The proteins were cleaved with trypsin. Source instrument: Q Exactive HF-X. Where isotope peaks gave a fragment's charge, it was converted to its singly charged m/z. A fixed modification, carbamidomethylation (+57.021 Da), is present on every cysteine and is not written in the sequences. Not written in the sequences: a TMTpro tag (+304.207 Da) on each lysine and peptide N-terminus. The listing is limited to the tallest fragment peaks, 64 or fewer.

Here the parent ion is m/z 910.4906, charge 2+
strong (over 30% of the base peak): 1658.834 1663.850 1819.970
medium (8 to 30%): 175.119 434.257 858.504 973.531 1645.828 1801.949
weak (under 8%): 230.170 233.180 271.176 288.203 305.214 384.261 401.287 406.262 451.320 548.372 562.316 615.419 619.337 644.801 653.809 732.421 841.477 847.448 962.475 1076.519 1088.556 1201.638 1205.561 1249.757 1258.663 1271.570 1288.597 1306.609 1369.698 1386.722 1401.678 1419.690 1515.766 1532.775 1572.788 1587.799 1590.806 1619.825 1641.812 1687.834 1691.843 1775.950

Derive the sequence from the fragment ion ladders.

The uncharged mass of the precursor at m/z 910.4906 (2+) is 1818.967 Da.

y series (read from the C-terminus; start 19.018, water plus a proton):
y1 175.119: +156.101 = R
y2 288.203: +113.084 = L/I
y3 401.287: +113.084 = L/I
y5 615.419: +214.132 = a gap that fits L/I + T (order open)
y7 858.504: +243.085 = a gap that fits D + Q, or E + N, or G + W (order open)
y8 973.531: +115.027 = D
y9 1088.556: +115.025 = D
y10 1201.638: +113.082 = L/I
y11 1258.663: +57.025 = G
y12 1386.722: +128.059 = Q
From the end of the y ladder to the whole peptide (MH+): 433.25 = E with the terminal +304.21

b series | from N-terminus | start H+ (1.007):
b1 434.257: +433.250 = E with the terminal +304.21
b2 562.316: +128.059 = Q
b3 619.337: +57.021 = G
b4 732.421: +113.084 = L/I
b5 847.448: +115.027 = D
b6 962.475: +115.027 = D
b7 1076.519: +114.044 = N
b8 1205.561: +129.042 = E
b9 1306.609: +101.048 = T
b10 1419.690: +113.081 = L/I
b11 1532.775: +113.085 = L/I
Going from the last b ion to the whole peptide (MH+ minus water): 269.19 = a gap that fits L/I + R (order open)

Calculated mass 1818.965 Da; matched peptide EQGIDDNETLLLR. Telling L from I takes more than these masses.

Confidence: 99%
Annotated peaks: y1 = 175.119, y2 = 288.203, y3 = 401.287, y5 = 615.419, y7 = 858.504, y8 = 973.531, y9 = 1088.556, y10 = 1201.638, y11 = 1258.663, y12 = 1386.722, b1 = 434.257, b2 = 562.316, b3 = 619.337, b4 = 732.421, b5 = 847.448, b6 = 962.475, b7 = 1076.519, b8 = 1205.561, b9 = 1306.609, b10 = 1419.690, b11 = 1532.775, y2-NH3 = 271.176, y3-NH3 = 384.261, y7-NH3 = 841.477, y12-NH3 = 1369.698, b9-H2O = 1288.597, b10-H2O = 1401.678, a1 = 406.262, precursor = 1819.970, tag ion = 305.214